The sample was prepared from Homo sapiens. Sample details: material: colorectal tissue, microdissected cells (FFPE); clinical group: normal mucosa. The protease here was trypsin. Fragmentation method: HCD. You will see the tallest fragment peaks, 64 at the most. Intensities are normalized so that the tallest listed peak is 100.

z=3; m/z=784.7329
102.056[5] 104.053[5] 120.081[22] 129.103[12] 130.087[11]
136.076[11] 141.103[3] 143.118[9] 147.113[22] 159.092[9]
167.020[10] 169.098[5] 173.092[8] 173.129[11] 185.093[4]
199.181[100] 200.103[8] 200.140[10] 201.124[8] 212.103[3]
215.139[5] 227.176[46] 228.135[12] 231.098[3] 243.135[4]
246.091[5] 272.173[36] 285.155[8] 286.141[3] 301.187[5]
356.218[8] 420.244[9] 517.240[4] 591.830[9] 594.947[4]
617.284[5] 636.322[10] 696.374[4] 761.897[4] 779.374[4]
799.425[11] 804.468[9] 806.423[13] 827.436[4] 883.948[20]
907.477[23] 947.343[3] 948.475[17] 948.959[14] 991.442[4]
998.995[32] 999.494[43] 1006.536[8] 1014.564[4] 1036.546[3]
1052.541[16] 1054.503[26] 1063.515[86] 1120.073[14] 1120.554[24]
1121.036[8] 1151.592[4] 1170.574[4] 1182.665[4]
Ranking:
- IIETENMMDRIVTGLSESSVK (0.99)
Molecular formula: C98H170N26O36S2
Precursor error: +2.4 ppm
Explained intensity: 63%
Cleavages seen: 11 of 20
Protein: Armadillo repeat-containing protein 8 (ARMC8, Q8IUR7)
Precursor neutral mass: 2351.177 Da
Residues the ladder does not order: N6-R10, G14-L15, S16-E17, S18-V20
Fragment annotation: imm(E) (102.056) | imm(M) (104.053) | y1-H2O (129.103) | y1-NH3 (130.087) | y1 (147.113) | VT-CO internal (173.129) | a2 (199.181) | VT internal (201.124) | IE-CO internal (215.139) | b2 (227.176) | ET internal (231.098) | IE internal (243.135) | NM internal (246.091) | b3 (356.218) | y4 (420.244) | b10++ (617.284) | y6 (636.322) | y8 (806.423) | y16++ (883.948) | y9 (907.477) | y17++ (948.475) | y18++ (998.995) | y18++ isotope (999.494) | y10 (1006.536) | y19-H2O++ (1054.503) | y19++ (1063.515)